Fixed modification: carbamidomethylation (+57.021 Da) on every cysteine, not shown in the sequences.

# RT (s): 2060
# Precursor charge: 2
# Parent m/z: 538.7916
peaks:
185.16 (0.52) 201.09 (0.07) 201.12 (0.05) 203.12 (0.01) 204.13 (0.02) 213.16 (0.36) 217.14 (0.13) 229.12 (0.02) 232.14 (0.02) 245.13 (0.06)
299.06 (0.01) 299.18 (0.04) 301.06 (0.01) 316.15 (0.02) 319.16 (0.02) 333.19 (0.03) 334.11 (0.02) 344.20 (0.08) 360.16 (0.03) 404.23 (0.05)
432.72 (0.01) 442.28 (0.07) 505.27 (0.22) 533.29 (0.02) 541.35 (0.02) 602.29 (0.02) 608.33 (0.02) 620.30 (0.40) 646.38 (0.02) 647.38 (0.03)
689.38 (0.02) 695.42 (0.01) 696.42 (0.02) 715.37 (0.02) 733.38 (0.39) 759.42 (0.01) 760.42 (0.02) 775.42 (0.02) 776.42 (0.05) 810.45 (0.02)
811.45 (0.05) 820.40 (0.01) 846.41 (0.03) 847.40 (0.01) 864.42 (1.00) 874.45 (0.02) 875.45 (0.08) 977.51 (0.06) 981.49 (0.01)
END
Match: VIMLDTATGR
Estimated confidence: near certain
Modified residues: none | Formula: C45H81N13O15S | Calculated mass: 1075.5696 Da | Precursor mass error: -0.9 ppm | Share of listed intensity explained: 83% | Bonds covered: 8 of 9 | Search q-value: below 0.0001 | Organism: Chaetomium thermophilum | Precursor neutral mass: 1075.569 Da
Fragment assignments: 185.16 (a2), 201.12 (int LD-CO), 213.16 (b2), 217.14 (int IM-CO), 229.12 (int LD), 232.14 (y2), 245.13 (int IM), 333.19 (y3), 344.20 (b3), 360.16 (int MLD), 404.23 (y4), 432.72 (y8 2+), 505.27 (y5), 602.29 (y6-H2O), 620.30 (y6), 715.37 (y7-H2O), 733.38 (y7), 846.41 (y8-H2O), 847.40 (y8-NH3), 864.42 (y8), 977.51 (y9)

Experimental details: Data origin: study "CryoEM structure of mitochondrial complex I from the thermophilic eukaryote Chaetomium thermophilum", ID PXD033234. Sample: Thermochaetoides thermophila. The sample: material: purified mitochondrial complex I. Peptides were generated by digestion with trypsin. Recorded with HCD fragmentation (instrument: Orbitrap Fusion Lumos).